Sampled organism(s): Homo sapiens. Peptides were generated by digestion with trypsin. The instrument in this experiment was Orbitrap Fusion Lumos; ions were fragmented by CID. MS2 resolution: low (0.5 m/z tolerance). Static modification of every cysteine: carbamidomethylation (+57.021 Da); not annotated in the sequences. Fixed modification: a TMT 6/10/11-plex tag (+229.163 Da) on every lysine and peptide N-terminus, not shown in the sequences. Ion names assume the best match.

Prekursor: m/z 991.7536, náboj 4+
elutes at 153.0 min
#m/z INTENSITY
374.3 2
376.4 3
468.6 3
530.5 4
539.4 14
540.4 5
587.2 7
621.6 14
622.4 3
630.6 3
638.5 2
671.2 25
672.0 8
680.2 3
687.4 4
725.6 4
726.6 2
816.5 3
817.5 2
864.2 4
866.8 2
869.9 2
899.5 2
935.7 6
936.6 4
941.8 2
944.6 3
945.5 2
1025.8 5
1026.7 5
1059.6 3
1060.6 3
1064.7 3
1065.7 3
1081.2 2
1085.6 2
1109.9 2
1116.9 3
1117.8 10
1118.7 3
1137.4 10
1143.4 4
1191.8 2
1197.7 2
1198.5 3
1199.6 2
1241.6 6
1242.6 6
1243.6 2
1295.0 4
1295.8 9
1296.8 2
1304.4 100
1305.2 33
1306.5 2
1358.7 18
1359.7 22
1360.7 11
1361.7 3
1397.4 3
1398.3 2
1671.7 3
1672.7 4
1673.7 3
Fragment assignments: 376.4 (y1), 539.4 (y2), 638.5 (y3), 725.6 (y4), 935.7 (y6), 468.6 (y6 2+), 1064.7 (y7), 687.4 (b4), 816.5 (b5), 944.6 (b6), 1059.6 (b7), 1358.7 (b10), 1241.6 (b9-H2O), 540.4 (y2 M+1), 726.6 (y4 M+1), 936.6 (y6 M+1), 945.5 (b6 M+1)
Matches:
#1 VDGWEQDLSVPEFPEGLEWLNTEEPISVYK, high, 90%
Mods: only the fixed ones | Precursor error: -0.5 ppm | Cleavages seen: 11 of 29 | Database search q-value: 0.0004 | Organism: Homo sapiens | Order not fixed by the main ion series: V1-W4, L8-V10, P11-E23, P25-I26